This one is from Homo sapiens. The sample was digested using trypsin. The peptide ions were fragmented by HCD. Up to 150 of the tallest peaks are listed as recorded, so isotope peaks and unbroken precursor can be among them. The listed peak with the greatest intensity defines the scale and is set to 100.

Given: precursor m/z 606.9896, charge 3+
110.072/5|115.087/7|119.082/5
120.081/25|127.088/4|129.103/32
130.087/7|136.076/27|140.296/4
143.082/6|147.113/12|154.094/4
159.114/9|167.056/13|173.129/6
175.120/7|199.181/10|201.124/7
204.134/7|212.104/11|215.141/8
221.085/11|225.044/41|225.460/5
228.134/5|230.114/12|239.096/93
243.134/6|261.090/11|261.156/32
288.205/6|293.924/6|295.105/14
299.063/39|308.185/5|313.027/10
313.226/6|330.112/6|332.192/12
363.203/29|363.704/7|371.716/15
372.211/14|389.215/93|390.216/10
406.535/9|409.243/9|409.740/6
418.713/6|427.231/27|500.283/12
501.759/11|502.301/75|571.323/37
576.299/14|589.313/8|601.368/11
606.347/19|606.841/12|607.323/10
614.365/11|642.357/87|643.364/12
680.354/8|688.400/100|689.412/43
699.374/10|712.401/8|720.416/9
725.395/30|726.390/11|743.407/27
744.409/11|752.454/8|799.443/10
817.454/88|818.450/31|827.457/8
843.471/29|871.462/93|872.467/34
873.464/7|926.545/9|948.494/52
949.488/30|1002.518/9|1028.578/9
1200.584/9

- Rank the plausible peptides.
  TRIEAATQMESVLGAGGK
Chance of being right: 99%

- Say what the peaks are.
  147.11 [y1]; 204.13 [y2]; 261.16 [y3]; 332.19 [y4]; 389.22 [y5]; 502.30 [y6]; 601.37 [y7]; 688.40 [y8]; 817.45 [y9]; 948.49 [y10]; 500.28 [b4]; 571.32 [b5]; 642.36 [b6]; 743.41 [b7]; 372.21 [b7^2]; 871.46 [b8]; 1002.52 [b9]; 501.76 [b9^2]; 129.10 [y1-H2O]; 130.09 [y1-NH3]; 799.44 [y9-H2O]; 725.40 [b7-H2O]; 363.20 [b7-H2O^2]; 427.23 [b8-H2O^2]; 1200.58 [b11-H2O]; 614.37 [a6]; 843.47 [a8]; 115.09 [internal-AA-CO]; 143.08 [internal-AA]; 212.10 [internal-TQ-H2O]; 215.14 [internal-IE-CO]; 230.11 [internal-TQ]; 243.13 [internal-IE]; 261.09 [internal-ME]; 363.70 [b7-H2O^2 iso1]; 390.22 [y5 iso1]; 643.36 [b6 iso1]; 744.41 [b7 iso1]; 818.45 [y9 iso1]; 872.47 [b8 iso1]; 873.46 [b8 iso2]

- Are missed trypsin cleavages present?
  The missed-cleavage count is 1, with no cut after R2.

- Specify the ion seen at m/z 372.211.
  m/z 372.211 is labelled b7^2, which refers to the first 7 residues (TRIEAAT), charge 2+.

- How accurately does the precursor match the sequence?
  Expected m/z 606.9841; deviation +9.0 ppm.

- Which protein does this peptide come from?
  Chromosome transmission fidelity protein 18 homolog (CHTF18, Q8WVB6), residues 411 to 428.